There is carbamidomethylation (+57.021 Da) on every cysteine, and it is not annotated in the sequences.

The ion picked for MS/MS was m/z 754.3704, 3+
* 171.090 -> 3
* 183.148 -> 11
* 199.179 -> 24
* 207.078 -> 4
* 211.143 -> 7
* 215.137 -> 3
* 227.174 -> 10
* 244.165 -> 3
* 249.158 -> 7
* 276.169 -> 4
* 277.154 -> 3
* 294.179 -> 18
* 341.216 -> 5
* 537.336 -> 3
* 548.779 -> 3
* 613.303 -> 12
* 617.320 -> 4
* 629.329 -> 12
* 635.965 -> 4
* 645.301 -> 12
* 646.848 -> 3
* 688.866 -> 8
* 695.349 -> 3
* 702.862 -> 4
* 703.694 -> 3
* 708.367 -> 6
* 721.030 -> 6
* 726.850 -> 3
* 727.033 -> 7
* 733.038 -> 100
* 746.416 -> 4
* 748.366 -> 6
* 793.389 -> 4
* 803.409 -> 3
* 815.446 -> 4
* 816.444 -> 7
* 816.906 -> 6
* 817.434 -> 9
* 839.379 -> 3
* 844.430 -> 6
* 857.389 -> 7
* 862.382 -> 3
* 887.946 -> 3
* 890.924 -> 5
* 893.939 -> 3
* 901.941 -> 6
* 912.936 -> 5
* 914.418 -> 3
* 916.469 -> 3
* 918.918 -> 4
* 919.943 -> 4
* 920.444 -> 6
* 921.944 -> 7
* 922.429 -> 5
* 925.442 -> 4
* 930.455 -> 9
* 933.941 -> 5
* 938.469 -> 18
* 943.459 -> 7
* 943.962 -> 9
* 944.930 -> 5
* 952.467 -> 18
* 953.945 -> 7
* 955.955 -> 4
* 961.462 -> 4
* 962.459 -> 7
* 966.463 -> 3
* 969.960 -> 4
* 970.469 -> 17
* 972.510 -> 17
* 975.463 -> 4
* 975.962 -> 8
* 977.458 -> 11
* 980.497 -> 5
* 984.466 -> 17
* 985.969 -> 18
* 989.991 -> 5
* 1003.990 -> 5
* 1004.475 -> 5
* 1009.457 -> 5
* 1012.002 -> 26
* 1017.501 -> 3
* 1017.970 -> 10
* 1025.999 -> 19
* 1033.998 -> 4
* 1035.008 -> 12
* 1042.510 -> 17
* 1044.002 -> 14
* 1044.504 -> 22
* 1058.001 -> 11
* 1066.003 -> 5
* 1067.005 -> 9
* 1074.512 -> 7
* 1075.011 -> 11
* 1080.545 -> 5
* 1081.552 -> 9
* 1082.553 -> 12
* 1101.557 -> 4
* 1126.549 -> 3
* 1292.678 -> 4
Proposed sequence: ILESFRPEERFPMM[+15.9949]STFK
Reliability: 65%
Alternatives: ILESFRPEERFPM[+15.9949]MSTFK (30%)
The peaks do not settle the modification site.
Measured neutral mass: 2260.089 Da
Annotated peaks (top candidate):
y2 294.18
y7 857.39
y10++ 645.30
y15+++ 635.97
y16++ 1017.97
y17++ 1074.51
b2 227.17
b6 746.42
b8 972.51
b9 1101.56
b10++ 629.33
b11++ 702.86
b13++ 816.91
b15++ 933.94
b16++ 984.47
b17++ 1058.00
y2-H2O 276.17
y2-NH3 277.15
y7-CH4SO 793.39
y7-H2O 839.38
y10-CH4SO++ 613.30
y15-NH3++ 944.93
y16-CH4SO++ 985.97
y16-NH3++ 1009.46
y17-CH4SO++ 1042.51
y17-NH3++ 1066.00
b16-H2O++ 975.46
b16-NH3++ 975.96
a2 199.18
p-CH4SO+++ 733.04
p-H2O+++ 748.37
y17++ M+1 1075.01

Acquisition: The protein sample was treated with trypsin for digestion. Instrument used: Orbitrap Fusion Lumos. Fragmentation used: HCD.